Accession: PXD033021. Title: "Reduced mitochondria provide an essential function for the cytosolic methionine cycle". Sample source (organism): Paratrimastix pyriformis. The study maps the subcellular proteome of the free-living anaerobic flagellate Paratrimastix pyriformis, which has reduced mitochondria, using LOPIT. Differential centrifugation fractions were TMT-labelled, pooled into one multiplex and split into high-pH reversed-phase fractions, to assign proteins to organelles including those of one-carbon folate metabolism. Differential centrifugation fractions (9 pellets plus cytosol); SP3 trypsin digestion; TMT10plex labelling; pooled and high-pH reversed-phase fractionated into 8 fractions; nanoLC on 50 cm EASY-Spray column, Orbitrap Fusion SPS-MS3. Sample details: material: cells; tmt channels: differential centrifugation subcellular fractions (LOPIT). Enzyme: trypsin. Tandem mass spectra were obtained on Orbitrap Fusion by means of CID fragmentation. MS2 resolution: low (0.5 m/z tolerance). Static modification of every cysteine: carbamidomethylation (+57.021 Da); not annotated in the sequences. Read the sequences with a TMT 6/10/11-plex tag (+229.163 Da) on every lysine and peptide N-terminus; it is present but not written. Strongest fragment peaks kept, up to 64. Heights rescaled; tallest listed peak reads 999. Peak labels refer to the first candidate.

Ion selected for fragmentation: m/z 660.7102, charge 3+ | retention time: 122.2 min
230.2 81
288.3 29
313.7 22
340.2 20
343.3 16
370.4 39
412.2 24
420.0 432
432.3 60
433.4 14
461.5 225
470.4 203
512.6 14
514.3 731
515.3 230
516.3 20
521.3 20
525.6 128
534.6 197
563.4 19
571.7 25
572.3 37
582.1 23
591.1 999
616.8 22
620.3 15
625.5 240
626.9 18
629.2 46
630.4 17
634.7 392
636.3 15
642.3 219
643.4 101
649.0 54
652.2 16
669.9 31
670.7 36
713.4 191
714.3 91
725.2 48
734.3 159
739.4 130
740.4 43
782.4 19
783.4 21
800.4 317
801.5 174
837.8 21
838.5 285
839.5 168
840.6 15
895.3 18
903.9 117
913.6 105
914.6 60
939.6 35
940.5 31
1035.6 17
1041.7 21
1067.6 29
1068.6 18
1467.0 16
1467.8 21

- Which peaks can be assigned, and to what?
  y2 288.3, b4 2+ 313.7, b6 2+ 420.0, b2 432.3, b2 isotope 433.4, b7 2+ 470.4, y4 514.3, y4 isotope 515.3, b8-H2O 2+ 525.6, b8 2+ 534.6, y10 2+ 572.3, b9 2+ 591.1, b10-H2O 2+ 625.5, b10 2+ 634.7, y5 642.3, y5 isotope 643.4, b11 2+ 669.9, y6 713.4, y6 isotope 714.3, b12 2+ 734.3, b5 739.4, b5 isotope 740.4, y7-NH3 783.4, y7 800.4, y7 isotope 801.5, b6 838.5, b6 isotope 839.5, b15 2+ 903.9, y8 913.6, y8 isotope 914.6, b7 939.6, y9 1041.7, b8 1067.6, b8 isotope 1068.6

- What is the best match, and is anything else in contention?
  * MAPPLVTQLSAQPEIR, 99%

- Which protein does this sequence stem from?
  Adaptor protein complex 1/2 (AP-1/2) (PAPYR_2423, A0ABQ8UQC8), residues 284 to 299.